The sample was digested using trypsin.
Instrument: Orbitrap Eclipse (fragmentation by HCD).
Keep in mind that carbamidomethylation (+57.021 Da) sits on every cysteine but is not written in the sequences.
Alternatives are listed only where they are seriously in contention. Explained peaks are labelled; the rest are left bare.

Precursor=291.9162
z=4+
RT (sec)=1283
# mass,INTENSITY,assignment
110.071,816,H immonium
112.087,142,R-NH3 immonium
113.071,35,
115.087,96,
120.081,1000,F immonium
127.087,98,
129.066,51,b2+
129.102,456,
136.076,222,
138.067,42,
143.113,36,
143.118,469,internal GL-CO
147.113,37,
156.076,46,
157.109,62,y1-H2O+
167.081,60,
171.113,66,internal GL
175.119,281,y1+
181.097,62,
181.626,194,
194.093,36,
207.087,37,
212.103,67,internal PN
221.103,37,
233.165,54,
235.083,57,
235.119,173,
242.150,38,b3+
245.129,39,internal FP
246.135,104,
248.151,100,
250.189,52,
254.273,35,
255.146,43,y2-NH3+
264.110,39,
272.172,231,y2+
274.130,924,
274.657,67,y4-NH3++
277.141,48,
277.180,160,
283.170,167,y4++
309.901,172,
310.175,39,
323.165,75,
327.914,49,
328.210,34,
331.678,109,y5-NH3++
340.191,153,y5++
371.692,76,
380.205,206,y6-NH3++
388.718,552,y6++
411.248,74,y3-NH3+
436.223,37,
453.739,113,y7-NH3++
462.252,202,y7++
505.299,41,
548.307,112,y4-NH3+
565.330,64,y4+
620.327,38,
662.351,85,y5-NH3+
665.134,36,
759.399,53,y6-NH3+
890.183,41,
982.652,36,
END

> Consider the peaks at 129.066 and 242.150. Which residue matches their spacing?
The gap equals 113.084 and corresponds to leucine or isoleucine (L/I), which has a residue mass of 113.084.

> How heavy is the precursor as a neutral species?
It is 1163.636 Da, since (m/z − 1.00728) × 4 gives that value.

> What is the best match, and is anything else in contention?
AGLFPNHRPR (prob. 99%)

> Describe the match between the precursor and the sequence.
The error is +3.8 ppm relative to the theoretical m/z of 291.9151.